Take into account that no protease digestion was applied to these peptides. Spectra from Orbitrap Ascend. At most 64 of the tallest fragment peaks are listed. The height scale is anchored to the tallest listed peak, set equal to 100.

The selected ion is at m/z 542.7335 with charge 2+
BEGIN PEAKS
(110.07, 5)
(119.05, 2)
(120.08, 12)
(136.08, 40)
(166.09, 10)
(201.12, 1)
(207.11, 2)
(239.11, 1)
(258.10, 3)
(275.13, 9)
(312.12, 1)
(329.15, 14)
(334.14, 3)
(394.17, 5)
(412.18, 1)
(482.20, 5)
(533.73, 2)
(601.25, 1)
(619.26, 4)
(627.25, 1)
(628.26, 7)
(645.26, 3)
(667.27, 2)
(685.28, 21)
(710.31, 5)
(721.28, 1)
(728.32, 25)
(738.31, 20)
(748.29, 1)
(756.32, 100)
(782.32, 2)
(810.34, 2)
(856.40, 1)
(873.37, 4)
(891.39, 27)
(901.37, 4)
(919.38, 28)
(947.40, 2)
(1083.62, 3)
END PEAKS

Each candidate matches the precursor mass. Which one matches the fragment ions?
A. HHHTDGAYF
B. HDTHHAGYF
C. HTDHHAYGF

HHHTDGAYF, choice A. How many b and y ions match? 10 for A, 6 for B and 5 for C.

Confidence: firm
What each peak is:
166.09,y1 +F
329.15,y2 +Y
810.34,y7
947.40,y8 +H
275.13,b2 +HH
412.18,b3 +H
628.26,b5 +TD
685.28,b6 +G
756.32,b7 +A
919.38,b8 +Y
394.17,b3-H2O
667.27,b6-H2O
334.14,b6-H2O²⁺
738.31,b7-H2O
901.37,b8-H2O
728.32,a7
891.39,a8
533.73,prec-H2O²⁺
239.11,int HT
110.07,immonium H
120.08,immonium F
136.08,immonium Y